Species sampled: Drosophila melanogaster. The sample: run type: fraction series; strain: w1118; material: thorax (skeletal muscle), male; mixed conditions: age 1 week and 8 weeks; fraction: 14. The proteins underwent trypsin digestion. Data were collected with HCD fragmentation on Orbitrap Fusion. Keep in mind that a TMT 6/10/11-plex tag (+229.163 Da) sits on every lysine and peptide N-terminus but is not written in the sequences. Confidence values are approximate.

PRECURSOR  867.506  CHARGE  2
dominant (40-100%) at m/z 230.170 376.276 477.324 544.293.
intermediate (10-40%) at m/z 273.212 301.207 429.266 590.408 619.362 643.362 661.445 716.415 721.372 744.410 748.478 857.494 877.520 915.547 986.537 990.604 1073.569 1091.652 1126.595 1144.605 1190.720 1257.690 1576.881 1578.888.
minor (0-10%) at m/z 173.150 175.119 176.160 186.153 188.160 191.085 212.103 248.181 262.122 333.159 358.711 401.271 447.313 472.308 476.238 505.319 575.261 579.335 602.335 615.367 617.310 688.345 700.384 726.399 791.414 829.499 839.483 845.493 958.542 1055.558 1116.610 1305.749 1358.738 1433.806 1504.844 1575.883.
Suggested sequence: AQDVTLESAITK - 0.99
Mods: only the fixed ones; Share of listed intensity explained: 79%; Protein match: Complex I assembly factor Egm, mitochondrial (Egm, Q5U117); Species: Drosophila melanogaster; Neutral mass: 1732.997 Da; Order not shown by the fragments: none
Fragment assignments: {"b3": 544.293, "tag ion": 230.170, "y1": 376.276, "y2": 477.324, "b5": 744.410, "b4": 643.362, "y5": 748.478, "b1": 301.207, "b7": 986.537, "a5": 716.415, "b6": 857.494, "y8": 1091.652, "y3": 590.408, "b8": 1073.569, "b2": 429.266, "y6": 877.520, "a1": 273.212, "b9": 1144.605, "y9": 1190.720, "y4": 661.445, "y7": 990.604, "b9-H2O": 1126.595, "b10": 1257.690, "b5-H2O": 726.399, "b6-H2O": 839.483, "a2": 401.271, "b8-H2O": 1055.558, "y10": 1305.749, "a6": 829.499, "a4": 615.367, "y11": 1433.806, "a7": 958.542, "b11": 1358.738, "a9": 1116.610}